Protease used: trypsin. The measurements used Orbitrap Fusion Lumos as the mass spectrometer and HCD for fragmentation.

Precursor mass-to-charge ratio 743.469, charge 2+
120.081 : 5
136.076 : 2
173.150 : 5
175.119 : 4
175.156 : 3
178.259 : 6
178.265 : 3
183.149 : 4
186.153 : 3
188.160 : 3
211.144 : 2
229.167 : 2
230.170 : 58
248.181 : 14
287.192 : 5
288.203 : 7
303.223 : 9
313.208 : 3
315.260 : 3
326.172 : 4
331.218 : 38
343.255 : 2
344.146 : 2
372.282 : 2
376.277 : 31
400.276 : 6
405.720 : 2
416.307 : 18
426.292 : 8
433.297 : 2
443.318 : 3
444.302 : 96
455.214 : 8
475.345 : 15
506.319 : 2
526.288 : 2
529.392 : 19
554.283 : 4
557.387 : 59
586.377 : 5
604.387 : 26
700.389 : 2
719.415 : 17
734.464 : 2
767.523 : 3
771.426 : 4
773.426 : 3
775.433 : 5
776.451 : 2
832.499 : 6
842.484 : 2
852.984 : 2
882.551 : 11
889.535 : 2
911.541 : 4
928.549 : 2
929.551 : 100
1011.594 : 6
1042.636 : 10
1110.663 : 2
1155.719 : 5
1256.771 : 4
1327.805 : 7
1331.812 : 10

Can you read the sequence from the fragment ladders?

The precursor at m/z 743.469 with charge 2+ has a neutral mass of 1484.923 Da.

y series, read from the C-terminus, beginning at water plus a proton (19.018):
y1 376.277: +357.259 = K(+229.16)
y2 475.345: +99.068 = V
y3 604.387: +129.042 = E
y4 719.415: +115.028 = D
y5 832.499: +113.084 = L/I
y6 929.551: +97.052 = P
y7 1042.636: +113.085 = L/I
y8 1155.719: +113.083 = L/I
What is left from the last y ion to MH+: 330.21 = T with the terminal +229.16

b ladder as read from the N-terminus, with a proton (1.007) as the base:
b1 331.218: +330.211 = T with the terminal +229.16
b2 444.302: +113.084 = L/I
b3 557.387: +113.085 = L/I
b5 767.523: +210.136 = perhaps L/I + P (order unknown)
b6 882.551: +115.028 = D
b7 1011.594: +129.043 = E
b8 1110.663: +99.069 = V
Subtracting water and the last b ion from MH+: 357.26 = K(+229.16)

This spectrum was matched to [+229.1629]-TLIPIDEVK[+229.1629], which has a computed mass of 1484.922 Da. The masses do not tell L from I, so that choice is not read from the ladders.

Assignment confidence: 0.99
Peak annotations: 376.28 is y1 | 475.35 is y2 | 604.39 is y3 | 719.42 is y4 | 832.50 is y5 | 929.55 is y6 | 1042.64 is y7 | 1155.72 is y8 | 331.22 is b1 | 444.30 is b2 | 557.39 is b3 | 767.52 is b5 | 882.55 is b6 | 1011.59 is b7 | 1110.66 is b8 | 586.38 is y3-H2O | 911.54 is y6-H2O | 426.29 is b2-H2O | 303.22 is a1 | 416.31 is a2 | 529.39 is a3 | 734.46 is prec-H2O²⁺ | 183.15 is internal IP-CO | 211.14 is internal IP | 326.17 is internal PID | 344.15 is internal DEV | 455.21 is internal PIDE | 554.28 is internal PIDEV | 230.17 is cleaved tag